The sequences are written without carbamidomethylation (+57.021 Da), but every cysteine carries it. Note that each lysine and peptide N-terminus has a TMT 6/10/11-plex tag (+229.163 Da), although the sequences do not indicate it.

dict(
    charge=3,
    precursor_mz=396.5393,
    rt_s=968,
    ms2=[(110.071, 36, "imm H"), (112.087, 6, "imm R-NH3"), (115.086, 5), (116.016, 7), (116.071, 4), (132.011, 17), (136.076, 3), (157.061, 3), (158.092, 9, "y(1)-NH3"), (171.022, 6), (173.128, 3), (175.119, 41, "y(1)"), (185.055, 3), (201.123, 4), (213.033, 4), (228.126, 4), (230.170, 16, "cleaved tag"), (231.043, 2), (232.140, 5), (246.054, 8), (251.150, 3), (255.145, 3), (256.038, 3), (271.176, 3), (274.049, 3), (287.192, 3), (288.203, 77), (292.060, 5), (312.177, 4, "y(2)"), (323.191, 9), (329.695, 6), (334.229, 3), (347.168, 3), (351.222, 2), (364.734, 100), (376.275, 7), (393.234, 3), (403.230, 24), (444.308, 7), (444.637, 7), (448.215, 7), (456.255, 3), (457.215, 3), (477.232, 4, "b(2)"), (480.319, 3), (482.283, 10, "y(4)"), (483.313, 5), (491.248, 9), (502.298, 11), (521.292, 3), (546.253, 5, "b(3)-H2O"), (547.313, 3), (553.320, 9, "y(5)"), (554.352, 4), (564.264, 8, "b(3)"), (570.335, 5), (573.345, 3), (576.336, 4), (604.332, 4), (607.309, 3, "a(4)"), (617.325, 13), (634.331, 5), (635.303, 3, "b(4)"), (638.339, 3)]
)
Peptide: SCSAAGLHR
How sure: fairly high, 90%
Calculated mass: 1186.6080 Da | Mass error: -10.0 ppm | Intensity explained: 26% | Species: Mus musculus | Precursor neutral mass: 1186.596 Da | Residues the ladder does not order: S1-C2, G6-L7

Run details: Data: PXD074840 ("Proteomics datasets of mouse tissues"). Species: Mus musculus. Experimental condition: strain: C57BL/6N; sex: male and female mixed in TMT set. Protease used: trypsin. The fragmentation method was HCD, and the measurements were made on Orbitrap Exploris 240.